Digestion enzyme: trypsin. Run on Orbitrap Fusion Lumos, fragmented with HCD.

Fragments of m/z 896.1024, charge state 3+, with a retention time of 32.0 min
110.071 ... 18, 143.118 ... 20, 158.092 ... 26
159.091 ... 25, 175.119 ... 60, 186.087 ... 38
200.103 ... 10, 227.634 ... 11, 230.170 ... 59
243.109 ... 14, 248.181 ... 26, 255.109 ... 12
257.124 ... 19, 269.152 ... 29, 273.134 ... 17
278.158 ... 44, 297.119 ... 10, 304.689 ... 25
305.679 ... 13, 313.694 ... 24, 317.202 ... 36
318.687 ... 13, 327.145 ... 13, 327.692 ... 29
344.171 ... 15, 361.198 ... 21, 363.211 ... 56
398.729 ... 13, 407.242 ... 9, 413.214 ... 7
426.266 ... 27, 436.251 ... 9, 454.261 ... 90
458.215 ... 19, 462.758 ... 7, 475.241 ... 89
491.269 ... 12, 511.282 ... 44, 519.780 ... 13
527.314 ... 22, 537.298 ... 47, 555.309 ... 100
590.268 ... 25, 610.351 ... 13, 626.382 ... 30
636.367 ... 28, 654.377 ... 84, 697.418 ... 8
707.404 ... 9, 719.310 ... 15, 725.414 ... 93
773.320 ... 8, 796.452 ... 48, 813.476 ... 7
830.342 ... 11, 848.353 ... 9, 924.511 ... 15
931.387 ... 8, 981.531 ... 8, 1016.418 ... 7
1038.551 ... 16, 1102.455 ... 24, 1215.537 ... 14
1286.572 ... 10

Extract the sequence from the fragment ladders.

The neutral mass is 2685.285 Da for the 3+ precursor at m/z 896.1024.

y ladder (C-terminus first), start = water + proton (19.018):
y1 175.119: +156.101 = R
y2 361.198: +186.079 = W
y3 475.241: +114.043 = N
y4 590.268: +115.027 = D
y5 719.310: +129.042 = E
y6 848.353: +129.043 = E
Delta (MH+ - last y): 1837.94 = an unresolved gap

b series read N-terminus first; origin at a proton (1.007):
b1 317.202: +316.195 = S with the terminal +229.16
b2 454.261: +137.059 = H
b3 555.309: +101.048 = T
b4 654.377: +99.068 = V
b5 725.414: +71.037 = A
b6 796.452: +71.038 = A
b7 924.511: +128.059 = Q
b8 981.531: +57.020 = G
b9 1038.551: +57.020 = G

Across the two ladders, b 1038.551 to the complement of y 848.353: 800.40 = an unresolved gap

Together the steps give (tmt)-SHTVAAQGG<800.40>EEDNWR, with each open stretch written as its mass.

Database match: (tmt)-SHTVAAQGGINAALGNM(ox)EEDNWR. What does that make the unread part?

INAALGNM(ox) weighs 800.385, for the gap of 800.40.
Its calculated mass is 2685.277 Da, and the precursor gives 2685.285.

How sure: 0.99
Peaks accounted for:
m/z 110.071: imm(H)
m/z 158.092: y1-17
m/z 159.091: imm(W)
m/z 175.119: y1
m/z 186.087: internal-QG
m/z 200.103: internal-AQ
m/z 227.634: b2(2+)
m/z 230.170: whole tag
m/z 243.109: internal-QGG
m/z 257.124: internal-AQG
m/z 269.152: b3-18(2+)
m/z 278.158: b3(2+)
m/z 317.202: b1
m/z 318.687: b4-18(2+)
m/z 327.692: b4(2+)
m/z 344.171: y2-17
m/z 361.198: y2
m/z 363.211: b5(2+)
m/z 398.729: b6(2+)
m/z 426.266: a2
m/z 436.251: b2-18
m/z 454.261: b2
m/z 458.215: y3-17
m/z 462.758: b7(2+)
m/z 475.241: y3
m/z 491.269: b8(2+)
m/z 519.780: b9(2+)
m/z 527.314: a3
m/z 537.298: b3-18
m/z 555.309: b3
m/z 590.268: y4
m/z 626.382: a4
m/z 636.367: b4-18
m/z 654.377: b4
m/z 697.418: a5
m/z 707.404: b5-18
m/z 719.310: y5
m/z 725.414: b5
m/z 796.452: b6
m/z 830.342: y6-18
m/z 848.353: y6
m/z 924.511: b7
m/z 931.387: y7-64
m/z 981.531: b8
m/z 1038.551: b9
m/z 1102.455: y9-64
m/z 1215.537: y10-64
m/z 1286.572: y11-64